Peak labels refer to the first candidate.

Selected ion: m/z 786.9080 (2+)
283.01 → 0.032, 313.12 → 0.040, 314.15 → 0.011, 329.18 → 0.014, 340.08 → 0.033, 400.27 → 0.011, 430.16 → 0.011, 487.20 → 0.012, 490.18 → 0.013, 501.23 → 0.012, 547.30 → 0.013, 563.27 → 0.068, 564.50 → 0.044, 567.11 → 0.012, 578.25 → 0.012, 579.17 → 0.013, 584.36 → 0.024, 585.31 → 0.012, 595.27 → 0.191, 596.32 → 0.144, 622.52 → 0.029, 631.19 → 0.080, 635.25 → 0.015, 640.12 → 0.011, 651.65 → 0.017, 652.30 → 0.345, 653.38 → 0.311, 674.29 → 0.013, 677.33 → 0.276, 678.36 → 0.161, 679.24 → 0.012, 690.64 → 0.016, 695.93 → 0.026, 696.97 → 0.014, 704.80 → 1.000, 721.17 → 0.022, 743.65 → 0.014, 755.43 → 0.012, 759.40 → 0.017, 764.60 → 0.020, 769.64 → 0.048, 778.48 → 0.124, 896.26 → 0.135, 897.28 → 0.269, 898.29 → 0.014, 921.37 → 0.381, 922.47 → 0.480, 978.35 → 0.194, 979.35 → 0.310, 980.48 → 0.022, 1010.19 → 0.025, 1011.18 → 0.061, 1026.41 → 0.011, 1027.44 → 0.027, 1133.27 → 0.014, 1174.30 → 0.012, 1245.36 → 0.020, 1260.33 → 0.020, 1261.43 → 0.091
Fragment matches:
313.12: y2+
595.27: y5+
652.30: y6+
896.26: y8+
563.27: b3+
677.33: b4+
921.37: b6+
978.35: b7+
678.36: b4+ M+1
First choice: (+229.16)-VAYNPFGPGQFF
Probability correct: 99%
Could also be: none
Molecular formula: C75[13C]4H106N15[15N]O18
Measured neutral mass: 1571.801 Da
Peptide ends: one end was not made by the enzyme
Residues whose order the peaks leave open: V1-Y3, P5-F6, P8-Q10

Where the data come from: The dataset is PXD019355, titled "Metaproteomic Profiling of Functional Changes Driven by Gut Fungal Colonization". In terms of species, the sample is from Mus musculus. Sample conditions: material: jejunal tissue. Proteolytic enzyme: trypsin. Fragmentation by CID; spectra measured on Orbitrap Fusion Lumos. Low-resolution MS/MS; allow 0.5 m/z on fragment masses.